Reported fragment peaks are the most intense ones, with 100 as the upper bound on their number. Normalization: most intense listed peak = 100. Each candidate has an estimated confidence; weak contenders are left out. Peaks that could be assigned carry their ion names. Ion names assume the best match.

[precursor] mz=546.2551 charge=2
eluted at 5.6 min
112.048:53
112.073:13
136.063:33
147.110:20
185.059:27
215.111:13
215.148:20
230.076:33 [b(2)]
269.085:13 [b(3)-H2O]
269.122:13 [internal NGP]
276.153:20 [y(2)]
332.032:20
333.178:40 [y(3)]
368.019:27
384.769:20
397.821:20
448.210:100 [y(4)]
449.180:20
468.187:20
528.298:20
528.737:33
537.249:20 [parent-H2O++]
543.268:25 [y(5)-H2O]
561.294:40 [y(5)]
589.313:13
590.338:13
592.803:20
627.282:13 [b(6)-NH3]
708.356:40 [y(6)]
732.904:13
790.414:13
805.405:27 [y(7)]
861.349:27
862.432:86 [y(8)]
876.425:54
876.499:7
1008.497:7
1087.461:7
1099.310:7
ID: DNGPFIN(deam)GEK
Reliability: very high
Runners-up: nothing close
Calculated monoisotopic mass: 1090.4931 Da | Precursor mass error: +2.3 ppm | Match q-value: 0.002 | Order taken from the database: D1-N2, E9-K10

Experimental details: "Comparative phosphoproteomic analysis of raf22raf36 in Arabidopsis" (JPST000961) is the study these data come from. Species sampled: Arabidopsis thaliana. Protease used: trypsin. Which instrument? TripleTOF 5600.